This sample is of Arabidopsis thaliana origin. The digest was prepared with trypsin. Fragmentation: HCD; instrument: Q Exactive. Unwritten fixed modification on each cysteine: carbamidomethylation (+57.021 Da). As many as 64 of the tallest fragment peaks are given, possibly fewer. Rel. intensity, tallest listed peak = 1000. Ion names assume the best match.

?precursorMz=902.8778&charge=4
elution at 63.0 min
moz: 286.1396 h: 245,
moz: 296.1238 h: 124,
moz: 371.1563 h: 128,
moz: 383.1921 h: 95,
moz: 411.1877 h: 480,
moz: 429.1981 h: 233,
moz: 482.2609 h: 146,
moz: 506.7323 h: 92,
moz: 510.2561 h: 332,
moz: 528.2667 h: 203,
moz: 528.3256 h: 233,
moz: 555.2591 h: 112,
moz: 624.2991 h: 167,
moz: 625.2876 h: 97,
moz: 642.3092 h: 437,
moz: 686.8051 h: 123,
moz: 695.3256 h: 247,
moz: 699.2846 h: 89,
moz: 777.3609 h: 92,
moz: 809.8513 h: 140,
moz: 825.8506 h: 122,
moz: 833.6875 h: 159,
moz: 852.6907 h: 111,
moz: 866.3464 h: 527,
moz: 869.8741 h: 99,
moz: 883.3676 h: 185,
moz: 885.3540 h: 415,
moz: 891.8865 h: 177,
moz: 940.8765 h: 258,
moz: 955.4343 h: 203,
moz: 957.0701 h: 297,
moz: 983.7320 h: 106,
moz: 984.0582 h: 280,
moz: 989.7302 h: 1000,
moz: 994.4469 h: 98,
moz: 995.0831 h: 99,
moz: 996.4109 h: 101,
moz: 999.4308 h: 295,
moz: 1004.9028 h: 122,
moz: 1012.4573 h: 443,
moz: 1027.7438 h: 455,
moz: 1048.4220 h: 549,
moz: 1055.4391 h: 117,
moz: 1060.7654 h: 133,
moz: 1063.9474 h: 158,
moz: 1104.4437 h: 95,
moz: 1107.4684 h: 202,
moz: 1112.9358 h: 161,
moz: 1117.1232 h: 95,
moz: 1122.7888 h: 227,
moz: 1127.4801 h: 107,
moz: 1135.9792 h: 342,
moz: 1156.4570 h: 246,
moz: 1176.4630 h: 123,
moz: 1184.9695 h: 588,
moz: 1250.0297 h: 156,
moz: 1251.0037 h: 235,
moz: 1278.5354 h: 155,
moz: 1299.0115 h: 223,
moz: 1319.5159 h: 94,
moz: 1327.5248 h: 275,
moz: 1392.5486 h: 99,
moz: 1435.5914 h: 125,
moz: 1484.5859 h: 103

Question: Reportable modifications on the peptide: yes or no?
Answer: Yes, the peptide carries phosphorylation on S27.

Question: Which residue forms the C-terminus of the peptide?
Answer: K = lysine.

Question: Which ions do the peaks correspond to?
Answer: internal-GEV = 286.14, internal-PSEG = 371.16, b4-H2O = 411.19, b4 = 429.20, b5-H2O = 510.26, b5 = 528.27, y4 = 528.33, b6-H2O = 624.30, b6-NH3 = 625.29, b6 = 642.31, y10²⁺ = 686.81, y5 = 695.33, y16³⁺ = 699.28, y12²⁺ = 825.85, y21³⁺ = 866.35, y13²⁺ = 883.37, y22³⁺ = 885.35, y14-H3PO4²⁺ = 891.89, y14²⁺ = 940.88, b9 = 955.43, y25³⁺ = 989.73, b10-H2O = 994.45, y16-H3PO4²⁺ = 999.43, y15²⁺ = 1004.90, b10 = 1012.46, y26³⁺ = 1027.74, y16²⁺ = 1048.42, y27³⁺ = 1060.77, y17-H3PO4²⁺ = 1063.95, y18-H3PO4²⁺ = 1107.47, y17²⁺ = 1112.94, y29³⁺ = 1122.79, y19-H3PO4²⁺ = 1135.98, y18²⁺ = 1156.46, y19-NH3²⁺ = 1176.46, y19²⁺ = 1184.97, y21-H3PO4²⁺ = 1250.03, y22-H3PO4²⁺ = 1278.54, y21²⁺ = 1299.01, y22²⁺ = 1327.52

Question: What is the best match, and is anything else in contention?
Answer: EIGEVNPSEGPMGSESQDDYDNYERDS[+79.9663]PQRK (99%)

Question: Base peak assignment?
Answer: The ion y25³⁺ accounts for m/z 989.7302: the last 25 residues (PSEGPMGSESQDDYDNYERDSPQRK), charge 3+.

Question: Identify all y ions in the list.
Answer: y4, y5, y10, y12, y13, y14, y15, y16, y17, y18, y19, y21, y22, y25, y26, y27 and y29.